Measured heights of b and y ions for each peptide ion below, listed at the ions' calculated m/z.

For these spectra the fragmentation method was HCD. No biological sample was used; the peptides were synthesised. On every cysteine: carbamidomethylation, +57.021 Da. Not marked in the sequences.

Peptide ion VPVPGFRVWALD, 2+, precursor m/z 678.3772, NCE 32
[134.045, 1] <y(1)>,
[197.128, 61] <b(2)>,
[247.129, 5] <y(2)>,
[296.197, 13] <b(3)>,
[318.166, 1] <y(3)>,
[393.250, 1] <b(4)>,
[450.271, 3] <b(5)>,
[504.245, 1] <y(4)>,
[519.798, 1] <b(9)^2>,
[530.782, 25] <y(9)^2>,
[555.316, 2] <b(10)^2>,
[580.317, 1] <y(10)^2>,
[611.858, 1] <b(11)^2>,
[628.843, 1] <y(11)^2>,
[753.441, 1] <b(7)>,
[759.415, 1] <y(6)>,
[852.509, 1] <b(8)>,
[906.483, 1] <y(7)>,
[963.505, 6] <y(8)>,
[1038.588, 1] <b(9)>,
[1060.557, 100] <y(9)>,
[1109.625, 3] <b(10)>,
[1159.626, 13] <y(10)>,
[1256.679, 4] <y(11)>

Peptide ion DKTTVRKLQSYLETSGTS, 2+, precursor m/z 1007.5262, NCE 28
[244.129, 6] <b(2)>,
[345.177, 4] <b(3)>,
[351.151, 3] <y(4)>,
[452.199, 15] <y(5)>,
[545.293, 4] <b(5)>,
[579.336, 4] <b(10)^2>,
[581.241, 11] <y(6)>,
[660.867, 8] <b(11)^2>,
[694.325, 10] <y(7)>,
[701.394, 9] <b(6)>,
[717.409, 25] <b(12)^2>,
[781.930, 62] <b(13)^2>,
[829.489, 8] <b(7)>,
[832.454, 59] <b(14)^2>,
[875.970, 50] <b(15)^2>,
[885.965, 9] <y(16)^2>,
[904.481, 44] <b(16)^2>,
[942.573, 16] <b(8)>,
[950.013, 38] <y(17)^2>,
[955.005, 100] <b(17)^2>,
[1070.632, 28] <b(9)>,
[1072.479, 4] <y(10)>,
[1157.664, 6] <b(10)>,
[1320.727, 10] <b(11)>,
[1433.811, 8] <b(12)>,
[1562.854, 6] <b(13)>

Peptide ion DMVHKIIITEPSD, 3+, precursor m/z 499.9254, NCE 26
[134.045, 100] <y(1)>,
[221.077, 19] <y(2)>,
[247.075, 12] <b(2)>,
[318.130, 34] <y(3)>,
[346.143, 4] <b(3)>,
[362.694, 7] <b(6)^2>,
[419.236, 6] <b(7)^2>,
[475.778, 5] <b(8)^2>,
[483.202, 8] <b(4)>,
[526.302, 9] <b(9)^2>,
[576.817, 15] <y(10)^2>,
[590.823, 75] <b(10)^2>,
[611.297, 6] <b(5)>,
[639.350, 21] <b(11)^2>,
[682.866, 21] <b(12)^2>,
[724.381, 10] <b(6)>,
[837.465, 12] <b(7)>,
[950.549, 12] <b(8)>,
[1051.597, 4] <b(9)>,
[1180.639, 7] <b(10)>

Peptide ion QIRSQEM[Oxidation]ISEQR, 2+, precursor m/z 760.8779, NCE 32
[175.119, 28] <y(1)>,
[303.178, 100] <y(2)>,
[398.251, 18] <b(3)>,
[432.220, 7] <y(3)>,
[519.252, 8] <y(4)>,
[742.384, 20] <b(6)>,
[1123.505, 6] <y(9)>,
[1218.578, 31] <b(10)>

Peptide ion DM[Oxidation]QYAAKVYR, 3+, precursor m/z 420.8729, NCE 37
[175.119, 42] <y(1)>,
[219.129, 2] <y(3)^2>,
[263.070, 9] <b(2)>,
[283.176, 12] <y(4)^2>,
[318.695, 15] <y(5)^2>,
[338.182, 70] <y(2)>,
[354.214, 22] <y(6)^2>,
[391.128, 5] <b(3)>,
[435.745, 15] <y(7)^2>,
[437.251, 100] <y(3)>,
[499.775, 1] <y(8)^2>,
[554.192, 1] <b(4)>,
[565.346, 33] <y(4)>,
[636.383, 28] <y(5)>,
[707.420, 26] <y(6)>,
[870.483, 5] <y(7)>

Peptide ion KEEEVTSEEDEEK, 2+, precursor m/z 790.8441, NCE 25
[147.113, 28] <y(1)>,
[405.198, 22] <y(3)>,
[520.225, 32] <y(4)>,
[615.298, 44] <b(5)>,
[865.342, 30] <y(7)>,
[966.390, 100] <y(8)>,
[1061.463, 22] <b(9)>,
[1065.458, 30] <y(9)>,
[1176.490, 35] <b(10)>,
[1305.533, 25] <b(11)>,
[1323.543, 57] <y(11)>,
[1434.575, 26] <b(12)>,
[1452.586, 63] <y(12)>

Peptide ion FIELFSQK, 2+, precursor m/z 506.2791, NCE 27
[147.113, 5] <y(1)>,
[261.160, 33] <b(2)>,
[275.171, 2] <y(2)>,
[362.203, 8] <y(3)>,
[390.202, 10] <b(3)>,
[432.745, 2] <y(7)^2>,
[503.286, 3] <b(4)>,
[509.272, 16] <y(4)>,
[622.356, 24] <y(5)>,
[751.398, 100] <y(6)>,
[864.483, 14] <y(7)>

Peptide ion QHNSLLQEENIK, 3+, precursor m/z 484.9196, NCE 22
[147.113, 5] <y(1)>,
[234.104, 3] <b(4)^2>,
[260.197, 3] <y(2)>,
[266.125, 2] <b(2)>,
[290.646, 16] <b(5)^2>,
[316.666, 1] <y(5)^2>,
[347.188, 22] <b(6)^2>,
[374.240, 4] <y(3)>,
[380.168, 1] <b(3)>,
[380.695, 27] <y(6)^2>,
[411.217, 12] <b(7)^2>,
[437.237, 22] <y(7)^2>,
[467.200, 18] <b(4)>,
[475.738, 4] <b(8)^2>,
[503.282, 19] <y(4)>,
[540.259, 1] <b(9)^2>,
[580.284, 81] <b(5)>,
[597.281, 4] <b(10)^2>,
[632.325, 76] <y(5)>,
[653.823, 2] <b(11)^2>,
[693.368, 32] <b(6)>,
[760.384, 100] <y(6)>,
[821.426, 3] <b(7)>,
[873.468, 20] <y(7)>

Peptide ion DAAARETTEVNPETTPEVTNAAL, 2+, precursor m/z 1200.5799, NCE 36
[187.071, 4] <b(2)>,
[203.139, 3] <y(2)>,
[258.108, 6] <b(3)>,
[329.146, 4] <b(4)>,
[485.247, 10] <b(5)>,
[614.289, 6] <b(6)>,
[715.337, 7] <b(7)>,
[814.430, 24] <y(8)>,
[816.385, 16] <b(8)>,
[945.427, 58] <b(9)>,
[1044.496, 45] <b(10)>,
[1158.539, 100] <b(11)>,
[1242.621, 5] <y(12)>,
[1356.664, 5] <y(13)>,
[1384.634, 19] <b(13)>,
[1485.682, 4] <b(14)>,
[1586.729, 4] <b(15)>

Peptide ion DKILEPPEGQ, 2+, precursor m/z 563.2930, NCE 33
[147.076, 14] <y(1)>,
[204.098, 14] <y(2)>,
[244.129, 12] <b(2)>,
[300.174, 1] <b(5)^2>,
[333.140, 1] <y(3)>,
[348.700, 2] <b(6)^2>,
[357.213, 10] <b(3)>,
[397.226, 1] <b(7)^2>,
[430.193, 18] <y(4)>,
[461.748, 1] <b(8)^2>,
[470.297, 7] <b(4)>,
[527.246, 100] <y(5)>,
[599.340, 19] <b(5)>,
[656.289, 1] <y(6)>,
[696.393, 3] <b(6)>,
[769.373, 1] <y(7)>,
[793.445, 1] <b(7)>,
[882.457, 1] <y(8)>,
[922.488, 3] <b(8)>,
[979.509, 2] <b(9)>

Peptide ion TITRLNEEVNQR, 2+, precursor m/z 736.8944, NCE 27
[175.119, 73] <y(1)>,
[215.139, 12] <b(2)>,
[303.178, 13] <y(2)>,
[472.288, 36] <b(4)>,
[516.289, 98] <y(4)>,
[629.829, 12] <y(10)^2>,
[645.331, 100] <y(5)>,
[774.374, 19] <y(6)>,
[828.457, 85] <b(7)>,
[888.417, 45] <y(7)>,
[957.500, 91] <b(8)>,
[1001.501, 61] <y(8)>,
[1056.568, 47] <b(9)>,
[1170.611, 23] <b(10)>,
[1298.670, 40] <b(11)>

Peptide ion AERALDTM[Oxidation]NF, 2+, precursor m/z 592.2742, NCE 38
[166.086, 29] <y(1)>,
[201.087, 8] <b(2)>,
[271.158, 1] <b(5)^2>,
[280.129, 20] <y(2)>,
[328.672, 3] <b(6)^2>,
[357.188, 25] <b(3)>,
[379.196, 10] <b(7)^2>,
[427.165, 3] <y(3)>,
[428.225, 16] <b(4)>,
[452.713, 4] <b(8)^2>,
[528.212, 1] <y(4)>,
[541.309, 32] <b(5)>,
[656.336, 100] <b(6)>,
[757.384, 46] <b(7)>,
[904.419, 17] <b(8)>,
[983.461, 1] <y(8)>,
[1018.462, 4] <b(9)>